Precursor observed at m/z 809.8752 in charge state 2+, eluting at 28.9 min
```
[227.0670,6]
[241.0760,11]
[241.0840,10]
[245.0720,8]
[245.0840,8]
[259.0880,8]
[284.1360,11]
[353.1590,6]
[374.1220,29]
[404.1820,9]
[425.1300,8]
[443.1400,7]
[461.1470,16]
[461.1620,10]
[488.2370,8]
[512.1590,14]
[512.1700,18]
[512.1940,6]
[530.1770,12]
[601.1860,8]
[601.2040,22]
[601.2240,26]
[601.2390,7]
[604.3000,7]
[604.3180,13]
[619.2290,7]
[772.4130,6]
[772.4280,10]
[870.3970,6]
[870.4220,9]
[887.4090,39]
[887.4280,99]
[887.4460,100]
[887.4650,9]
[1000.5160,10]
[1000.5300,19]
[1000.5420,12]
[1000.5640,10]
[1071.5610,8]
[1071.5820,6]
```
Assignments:
- 404.1820: y3 +NRD
- 604.3000: y5 +SI
- 887.4460: y7 +PW
- 1000.5160: y8 +L
- 1071.5610: y9 +A
- 259.0880: b2 +(ac)-SE
- 374.1220: b3 +D
- 461.1470: b4 +S
- 619.2290: b6 +SA
- 870.4220: y7-NH3
- 241.0840: b2-H2O
- 443.1400: b4-H2O
- 530.1770: b5-H2O
- 601.2040: b6-H2O
Call: (ac)-SEDSSALPWSINRD, firm
Mods: acetylation on the N-terminus | Elemental formula: C68H103N19O27 | Calculated mass: 1617.7271 Da | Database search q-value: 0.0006 | Source protein: Serine/threonine-protein kinase OSR1 (OXSR1, O95747) | Protein positions: 2-15 | Taxon: Homo sapiens

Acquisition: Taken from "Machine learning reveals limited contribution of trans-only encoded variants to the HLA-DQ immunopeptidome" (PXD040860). The sample was prepared from Homo sapiens. Sample preparation did not include digestion with a protease. Measurements were performed with TripleTOF 5600 as the instrument.